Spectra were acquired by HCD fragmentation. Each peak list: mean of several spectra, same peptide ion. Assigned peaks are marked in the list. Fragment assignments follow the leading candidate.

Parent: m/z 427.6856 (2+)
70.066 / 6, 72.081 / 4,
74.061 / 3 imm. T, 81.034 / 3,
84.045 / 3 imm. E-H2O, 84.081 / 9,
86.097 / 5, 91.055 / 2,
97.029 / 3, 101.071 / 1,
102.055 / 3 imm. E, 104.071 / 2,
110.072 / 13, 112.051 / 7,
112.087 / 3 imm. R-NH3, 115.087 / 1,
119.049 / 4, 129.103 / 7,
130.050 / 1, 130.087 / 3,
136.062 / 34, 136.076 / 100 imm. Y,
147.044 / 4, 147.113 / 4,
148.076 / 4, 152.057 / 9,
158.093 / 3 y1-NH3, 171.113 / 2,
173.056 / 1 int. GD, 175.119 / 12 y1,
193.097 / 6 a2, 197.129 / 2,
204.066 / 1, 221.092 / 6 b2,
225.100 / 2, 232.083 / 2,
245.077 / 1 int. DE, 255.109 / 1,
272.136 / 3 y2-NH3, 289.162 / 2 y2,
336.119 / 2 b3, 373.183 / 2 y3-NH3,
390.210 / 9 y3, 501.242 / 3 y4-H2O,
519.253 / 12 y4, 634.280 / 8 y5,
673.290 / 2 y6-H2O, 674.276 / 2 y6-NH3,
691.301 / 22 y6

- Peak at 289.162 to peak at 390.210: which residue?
  Gap 101.048: threonine (T), residue mass 101.048.

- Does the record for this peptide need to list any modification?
  Modifications to report: none.

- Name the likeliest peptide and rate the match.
  YGDETNR (confident, 99%)

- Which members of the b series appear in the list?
  b2 and b3.

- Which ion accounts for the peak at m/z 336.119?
  That's b3 at m/z 336.119, in other words the first 3 residues (YGD), charge 1+.

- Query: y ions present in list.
  y1, y2, y3, y4, y5 and y6.